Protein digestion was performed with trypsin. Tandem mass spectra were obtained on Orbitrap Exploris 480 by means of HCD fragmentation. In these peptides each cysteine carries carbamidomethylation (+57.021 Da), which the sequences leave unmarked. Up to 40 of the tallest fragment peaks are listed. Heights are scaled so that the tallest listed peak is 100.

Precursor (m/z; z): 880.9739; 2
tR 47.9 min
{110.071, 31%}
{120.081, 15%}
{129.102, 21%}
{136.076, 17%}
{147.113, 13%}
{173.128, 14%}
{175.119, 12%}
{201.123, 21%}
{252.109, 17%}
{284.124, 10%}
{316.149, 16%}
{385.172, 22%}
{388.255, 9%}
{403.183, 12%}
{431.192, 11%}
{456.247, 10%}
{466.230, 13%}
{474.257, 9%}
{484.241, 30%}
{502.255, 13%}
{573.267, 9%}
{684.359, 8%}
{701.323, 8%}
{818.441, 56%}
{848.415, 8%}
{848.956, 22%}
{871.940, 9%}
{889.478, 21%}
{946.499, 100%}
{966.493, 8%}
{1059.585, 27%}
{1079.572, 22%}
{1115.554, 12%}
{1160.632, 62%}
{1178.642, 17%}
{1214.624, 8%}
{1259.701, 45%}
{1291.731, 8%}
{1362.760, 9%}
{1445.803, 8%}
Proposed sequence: SLDSVVTLGAPFADAAVK (prob. 99%)
PTMs: none
Error: -1.3 ppm
Backbone bonds with an ion: 11 of 17
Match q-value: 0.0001
Source protein: Sugar ABC transporter substrate-binding protein (C0Q91_03930, A0A2A2UJC9)
Location: 229-246
Measured neutral mass: 1759.933 Da
Peaks accounted for: 946.499 = y10, 1160.632 = y12, 818.441 = y8, 1259.701 = y13, 484.241 = b5-H2O, 1059.585 = y11, 385.172 = b4-H2O, 129.102 = y1-H2O, 201.123 = b2, 889.478 = y9, 316.149 = b3, 120.081 = imm. F, 173.128 = a2, 147.113 = y1, 502.255 = b5, 403.183 = b4, 431.192 = int PFAD, 474.257 = a5, 388.255 = y4, 573.267 = int PFADAA, 1445.803 = y15, 684.359 = b7-H2O